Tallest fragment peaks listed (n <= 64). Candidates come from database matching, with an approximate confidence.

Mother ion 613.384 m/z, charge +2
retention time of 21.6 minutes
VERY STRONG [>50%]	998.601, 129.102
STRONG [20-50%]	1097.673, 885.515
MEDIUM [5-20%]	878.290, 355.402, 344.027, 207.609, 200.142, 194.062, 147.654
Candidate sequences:
1. KVLGGLLIQER	0.90
Mods: none | Theoretical neutral mass: 1224.7554 Da | Taxon: Eubacterium maltosivorans
Assigned peaks:
m/z 885.515: y8
m/z 998.601: y9
m/z 1097.673: y10

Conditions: The sample material stems from Eubacterium maltosivorans. Sample details: material: cells; medium: basal medium with 2.5 g/L peptone and 2.5 g/L yeast extract; time: late exponential phase. Enzyme: trypsin. Recorded with HCD fragmentation (instrument: Orbitrap Exploris 480).